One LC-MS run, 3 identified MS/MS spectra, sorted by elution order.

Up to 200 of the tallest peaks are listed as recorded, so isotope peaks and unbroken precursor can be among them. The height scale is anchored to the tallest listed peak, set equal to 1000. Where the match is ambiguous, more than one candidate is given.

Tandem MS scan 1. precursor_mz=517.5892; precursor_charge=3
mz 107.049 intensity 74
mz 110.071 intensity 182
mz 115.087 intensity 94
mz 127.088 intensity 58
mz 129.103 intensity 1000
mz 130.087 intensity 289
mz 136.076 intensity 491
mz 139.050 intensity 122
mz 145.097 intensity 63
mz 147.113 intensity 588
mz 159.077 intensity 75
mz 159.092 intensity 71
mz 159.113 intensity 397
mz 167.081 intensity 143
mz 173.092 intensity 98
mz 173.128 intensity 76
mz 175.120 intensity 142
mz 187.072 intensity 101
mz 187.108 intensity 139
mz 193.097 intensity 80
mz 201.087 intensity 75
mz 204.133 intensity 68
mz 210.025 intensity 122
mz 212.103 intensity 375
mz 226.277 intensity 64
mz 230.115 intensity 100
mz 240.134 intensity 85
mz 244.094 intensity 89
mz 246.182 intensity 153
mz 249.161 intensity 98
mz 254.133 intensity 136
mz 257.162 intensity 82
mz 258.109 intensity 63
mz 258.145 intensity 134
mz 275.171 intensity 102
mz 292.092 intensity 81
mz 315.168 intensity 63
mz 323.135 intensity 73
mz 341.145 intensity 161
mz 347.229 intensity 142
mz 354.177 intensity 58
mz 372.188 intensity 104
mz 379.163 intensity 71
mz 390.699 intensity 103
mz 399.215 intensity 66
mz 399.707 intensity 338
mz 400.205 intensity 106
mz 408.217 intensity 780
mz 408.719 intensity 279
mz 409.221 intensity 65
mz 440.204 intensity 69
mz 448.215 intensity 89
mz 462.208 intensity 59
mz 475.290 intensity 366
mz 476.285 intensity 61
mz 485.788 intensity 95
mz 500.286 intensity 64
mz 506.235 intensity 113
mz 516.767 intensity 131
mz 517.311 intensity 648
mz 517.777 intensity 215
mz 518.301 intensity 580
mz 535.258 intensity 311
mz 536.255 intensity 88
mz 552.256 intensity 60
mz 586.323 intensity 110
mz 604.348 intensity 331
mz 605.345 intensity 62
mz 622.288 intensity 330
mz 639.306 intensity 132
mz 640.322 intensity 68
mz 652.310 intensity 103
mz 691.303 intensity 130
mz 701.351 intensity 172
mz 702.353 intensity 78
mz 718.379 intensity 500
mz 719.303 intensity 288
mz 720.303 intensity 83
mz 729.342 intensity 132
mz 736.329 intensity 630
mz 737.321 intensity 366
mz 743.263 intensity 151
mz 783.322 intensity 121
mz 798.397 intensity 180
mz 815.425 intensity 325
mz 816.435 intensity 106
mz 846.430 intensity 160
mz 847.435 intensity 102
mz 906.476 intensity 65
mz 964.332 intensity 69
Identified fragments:
147.11: y1
246.18: y2
347.23: y3
475.29: y5
718.38: y7
815.43: y8
408.22: y8^2
315.17: b3
372.19: b4
535.26: b5
622.29: b6
736.33: b7
129.10: y1-H2O
130.09: y1-NH3
586.32: y6-H2O
701.35: y7-NH3
798.40: y8-NH3
399.22: y8-H2O^2
399.71: y8-NH3^2
354.18: b4-H2O
719.30: b7-NH3
145.10: int. AT-CO
159.08: int. GE-CO
173.09: int. AT
187.07: int. GE
212.10: int. NP
230.12: int. GAT
244.09: int. NE
258.11: int. EGA
323.14: int. PNE-H2O
341.15: int. PNE
136.08: imm(Y)
400.21: y8-NH3^2 M+1
408.72: y8^2 M+1
409.22: y8^2 M+2
702.35: y7-NH3 M+1
720.30: b7-NH3 M+1
816.44: y8 M+1
Proposed sequence: KGEGYSNPNEGATVK (confident)
Monoisotopic mass: 1549.7372 Da; Order not shown by the fragments: K1-E3, N9-E10, G11-A12

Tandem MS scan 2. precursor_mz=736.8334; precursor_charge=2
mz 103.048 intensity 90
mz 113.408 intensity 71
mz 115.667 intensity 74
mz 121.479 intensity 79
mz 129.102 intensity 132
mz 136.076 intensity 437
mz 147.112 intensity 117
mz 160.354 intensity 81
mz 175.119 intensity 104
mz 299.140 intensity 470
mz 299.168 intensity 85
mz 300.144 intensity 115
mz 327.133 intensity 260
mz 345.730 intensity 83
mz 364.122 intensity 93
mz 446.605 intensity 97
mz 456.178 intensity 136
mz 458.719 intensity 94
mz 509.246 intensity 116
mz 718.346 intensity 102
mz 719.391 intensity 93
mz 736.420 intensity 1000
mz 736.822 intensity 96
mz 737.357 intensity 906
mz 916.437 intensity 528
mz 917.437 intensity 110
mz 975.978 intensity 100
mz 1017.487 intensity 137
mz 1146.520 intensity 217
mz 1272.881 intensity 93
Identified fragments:
147.11: y1
916.44: y7
458.72: y7^2
1017.49: y8
509.25: y8^2
1146.52: y9
327.13: b2
456.18: b3
129.10: y1-H2O
299.14: a2
136.08: imm(Y)
300.14: a2 M+1
917.44: y7 M+1
Proposed sequence: YYETPEEEREK (probable)
Monoisotopic mass: 1471.6467 Da; Order not shown by the fragments: P5-E10

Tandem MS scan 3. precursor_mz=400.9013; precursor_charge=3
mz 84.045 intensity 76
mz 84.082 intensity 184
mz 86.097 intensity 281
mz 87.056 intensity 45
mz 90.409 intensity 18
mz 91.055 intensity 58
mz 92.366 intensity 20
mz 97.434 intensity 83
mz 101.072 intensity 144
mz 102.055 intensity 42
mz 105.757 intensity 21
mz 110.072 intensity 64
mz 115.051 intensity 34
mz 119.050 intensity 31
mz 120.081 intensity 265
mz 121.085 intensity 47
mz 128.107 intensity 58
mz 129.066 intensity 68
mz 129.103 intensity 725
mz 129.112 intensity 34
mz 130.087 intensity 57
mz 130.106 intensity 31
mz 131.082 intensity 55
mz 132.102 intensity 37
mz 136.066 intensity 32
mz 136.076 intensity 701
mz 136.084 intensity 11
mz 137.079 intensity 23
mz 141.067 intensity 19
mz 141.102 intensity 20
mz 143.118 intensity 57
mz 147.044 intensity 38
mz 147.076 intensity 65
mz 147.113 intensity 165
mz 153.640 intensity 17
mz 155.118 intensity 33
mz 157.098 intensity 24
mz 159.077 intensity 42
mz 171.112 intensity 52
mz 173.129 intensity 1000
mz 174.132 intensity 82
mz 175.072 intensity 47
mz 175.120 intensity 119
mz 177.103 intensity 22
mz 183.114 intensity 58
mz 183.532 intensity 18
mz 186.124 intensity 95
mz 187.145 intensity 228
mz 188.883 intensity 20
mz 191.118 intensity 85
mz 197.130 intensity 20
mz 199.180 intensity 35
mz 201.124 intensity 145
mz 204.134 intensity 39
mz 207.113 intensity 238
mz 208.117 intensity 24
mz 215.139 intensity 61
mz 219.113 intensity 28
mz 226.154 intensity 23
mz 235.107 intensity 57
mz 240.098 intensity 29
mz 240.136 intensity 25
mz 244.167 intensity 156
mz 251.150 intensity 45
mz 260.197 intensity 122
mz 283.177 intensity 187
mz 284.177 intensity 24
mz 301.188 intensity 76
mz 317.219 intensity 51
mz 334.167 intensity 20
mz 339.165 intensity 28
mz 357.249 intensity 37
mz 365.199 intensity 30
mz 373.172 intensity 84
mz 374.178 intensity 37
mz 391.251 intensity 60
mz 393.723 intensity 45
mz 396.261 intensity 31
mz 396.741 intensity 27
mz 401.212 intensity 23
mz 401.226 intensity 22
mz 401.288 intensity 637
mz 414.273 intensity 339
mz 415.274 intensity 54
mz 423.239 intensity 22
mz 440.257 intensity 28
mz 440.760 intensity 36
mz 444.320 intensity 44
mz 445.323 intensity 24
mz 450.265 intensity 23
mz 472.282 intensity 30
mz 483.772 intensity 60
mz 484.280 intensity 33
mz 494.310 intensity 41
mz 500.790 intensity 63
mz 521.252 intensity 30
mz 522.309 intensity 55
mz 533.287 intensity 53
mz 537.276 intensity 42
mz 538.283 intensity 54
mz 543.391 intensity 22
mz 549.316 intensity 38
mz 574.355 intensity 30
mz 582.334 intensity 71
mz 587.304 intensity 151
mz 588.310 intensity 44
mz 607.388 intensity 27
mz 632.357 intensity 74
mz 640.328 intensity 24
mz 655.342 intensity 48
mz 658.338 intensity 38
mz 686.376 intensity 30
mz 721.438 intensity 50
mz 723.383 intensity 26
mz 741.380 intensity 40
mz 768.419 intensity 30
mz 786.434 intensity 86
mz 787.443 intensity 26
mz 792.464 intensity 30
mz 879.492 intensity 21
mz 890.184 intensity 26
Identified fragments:
132.10: y1
260.20: y2
317.22: y3
414.27: y4
658.34: y6
786.43: y7
393.72: y7^2
450.27: y8^2
500.79: y9^2
201.12: b2
396.26: y4-H2O
640.33: y6-H2O
768.42: y7-H2O
183.11: b2-H2O
173.13: a2
283.18: int. PGK
373.17: int. KED
84.05: imm(E-H2O)
84.08: imm(K-NH3)
86.10: imm(L/I)
102.06: imm(E)
174.13: a2 M+1
374.18: int. KED M+1
415.27: y4 M+1
787.44: y7 M+1
Proposed sequence: TVTLKEDPGKI (confident)
Monoisotopic mass: 1199.6762 Da; Order not shown by the fragments: T1-V2, E6-D7

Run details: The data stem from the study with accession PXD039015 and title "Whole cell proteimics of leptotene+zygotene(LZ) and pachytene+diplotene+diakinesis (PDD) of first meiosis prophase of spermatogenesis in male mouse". The biological source of the sample is Mus musculus. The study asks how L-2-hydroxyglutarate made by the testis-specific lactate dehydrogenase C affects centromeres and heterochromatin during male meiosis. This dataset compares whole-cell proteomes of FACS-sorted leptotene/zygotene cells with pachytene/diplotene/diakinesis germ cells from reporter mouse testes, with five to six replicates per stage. Enzymatic digestion was performed using trypsin. Spectra were recorded on Q Exactive Plus using HCD fragmentation.